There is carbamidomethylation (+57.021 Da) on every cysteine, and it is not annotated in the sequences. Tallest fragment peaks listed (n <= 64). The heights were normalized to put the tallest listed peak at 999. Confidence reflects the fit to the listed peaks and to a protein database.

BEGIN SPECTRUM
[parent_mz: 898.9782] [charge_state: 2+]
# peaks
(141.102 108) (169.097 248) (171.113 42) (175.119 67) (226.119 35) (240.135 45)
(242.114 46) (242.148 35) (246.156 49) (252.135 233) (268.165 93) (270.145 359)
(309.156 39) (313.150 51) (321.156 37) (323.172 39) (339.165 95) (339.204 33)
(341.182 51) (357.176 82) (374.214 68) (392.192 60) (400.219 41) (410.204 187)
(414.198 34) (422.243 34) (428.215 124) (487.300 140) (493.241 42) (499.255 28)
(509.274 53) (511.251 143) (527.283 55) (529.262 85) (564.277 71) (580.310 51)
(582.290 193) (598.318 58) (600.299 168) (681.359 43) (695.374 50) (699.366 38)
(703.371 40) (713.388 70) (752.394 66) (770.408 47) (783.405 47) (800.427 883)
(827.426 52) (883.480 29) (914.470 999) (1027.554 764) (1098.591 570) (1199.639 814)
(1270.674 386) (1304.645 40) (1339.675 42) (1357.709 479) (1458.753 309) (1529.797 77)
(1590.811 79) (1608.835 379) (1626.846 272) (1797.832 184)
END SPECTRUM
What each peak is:
y1 +R 175.119
y2 +A 246.156
y3 +Q 374.214
y4 +L 487.300
y6 +SE 703.371
y7 +P 800.427
y8 +N 914.470
y9 +I 1027.554
y10 +A 1098.591
y11 +T 1199.639
y12 +A 1270.674
y13 +S 1357.709
y14 +T 1458.753
y15 +A 1529.797
y16 +P 1626.846
b2 +VA 171.113
b3 +P 268.165
b4 +A 339.204
b6 +TS 527.283
b7 +A 598.318
b8 +T 699.366
b9 +A 770.408
b10 +I 883.480
y7-17 783.405
y16-18 1608.835
b5-18 422.243
b6-18 509.274
b7-18 580.310
b8-18 681.359
b9-18 752.394
internal AP-28 141.102
internal AP 169.097
internal APA 240.135
internal LQ 242.148
internal PAT-18 252.135
internal PAT 270.145
internal APAT 341.182
internal PATS 357.176
internal TAIN 400.219
internal PATSA 428.215
internal PATSAT 529.262
Peptide candidates:
1. VAPATSATAINPSELQAR, confident
Modifications: none
Calculated monoisotopic mass: 1795.9428 Da
Intensity explained: 82%
Observed mass: 1795.942 Da
Stretches of unproven order: V1-A2, S13-E14

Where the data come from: The sample was sourced from Verticillium dahliae JR2. Sample details: strain: JR2; material: mycelium; medium: simulated xylem medium; time: 2 days; extract: GFP pull-down eluate. Proteins were proteolysed with trypsin. Acquisition was done on Q Exactive HF. Multiply charged fragments may be listed at their singly charged m/z, since the data were charge-deconvoluted.